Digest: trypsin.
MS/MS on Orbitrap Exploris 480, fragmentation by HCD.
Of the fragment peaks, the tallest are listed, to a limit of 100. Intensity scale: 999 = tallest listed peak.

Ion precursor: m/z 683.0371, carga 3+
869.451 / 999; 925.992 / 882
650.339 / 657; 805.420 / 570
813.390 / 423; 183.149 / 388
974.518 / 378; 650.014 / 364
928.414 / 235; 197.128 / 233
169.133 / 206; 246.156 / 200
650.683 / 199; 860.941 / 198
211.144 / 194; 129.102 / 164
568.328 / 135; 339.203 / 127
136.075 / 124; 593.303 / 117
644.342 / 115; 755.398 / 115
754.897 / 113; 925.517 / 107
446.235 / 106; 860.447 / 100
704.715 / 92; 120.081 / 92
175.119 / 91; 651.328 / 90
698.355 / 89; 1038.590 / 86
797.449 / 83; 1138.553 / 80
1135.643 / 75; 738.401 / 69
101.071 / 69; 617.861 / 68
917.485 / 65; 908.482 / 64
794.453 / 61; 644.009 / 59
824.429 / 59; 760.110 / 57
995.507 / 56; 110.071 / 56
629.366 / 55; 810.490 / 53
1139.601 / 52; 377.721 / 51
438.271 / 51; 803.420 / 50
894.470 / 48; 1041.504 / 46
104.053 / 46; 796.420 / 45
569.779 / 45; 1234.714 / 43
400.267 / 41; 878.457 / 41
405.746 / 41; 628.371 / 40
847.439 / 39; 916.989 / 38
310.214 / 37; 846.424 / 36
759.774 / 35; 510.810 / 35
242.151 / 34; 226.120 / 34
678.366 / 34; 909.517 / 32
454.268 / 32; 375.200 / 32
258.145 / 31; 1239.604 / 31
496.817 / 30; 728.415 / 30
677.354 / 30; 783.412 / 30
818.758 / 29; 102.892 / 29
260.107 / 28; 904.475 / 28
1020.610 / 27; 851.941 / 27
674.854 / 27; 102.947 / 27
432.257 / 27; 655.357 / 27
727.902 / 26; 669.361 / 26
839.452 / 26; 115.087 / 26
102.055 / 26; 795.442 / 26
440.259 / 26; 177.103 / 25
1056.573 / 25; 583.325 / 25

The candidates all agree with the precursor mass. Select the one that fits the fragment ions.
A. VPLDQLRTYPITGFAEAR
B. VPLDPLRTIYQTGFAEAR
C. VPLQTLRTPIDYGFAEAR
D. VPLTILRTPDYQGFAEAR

(C)
b and y ions matched in the spectrum: 11 for A, 11 for B, 23 for C and 11 for D.

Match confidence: 99%
Assigned peaks:
101.071 → Imm-Q
102.055 → Imm-E
120.081 → Imm-F
136.075 → Imm-Y
169.133 → a2
175.119 → y1
183.149 → int(PL-CO)
197.128 → b2
211.144 → int(PL)
242.151 → int(LQ)
246.156 → y2
310.214 → b3
339.203 → int(PLQ)
375.200 → y3
438.271 → b4
446.235 → y4
569.779 → y10 2+
593.303 → y5
617.861 → b11 2+
650.014 → y17 3+
698.355 → y12 2+
727.902 → b13 2+
754.897 → y13 2+
755.398 → y13 2+ iso1
796.420 → y14-H2O 2+
805.420 → y14 2+
813.390 → y7
860.447 → y15-H2O 2+
860.941 → y15-NH3 2+
869.451 → y15 2+
916.989 → y16-H2O 2+
917.485 → y16-NH3 2+
925.992 → y16 2+
928.414 → y8
974.518 → y17 2+
1041.504 → y9
1138.553 → y10
1234.714 → b11
1239.604 → y11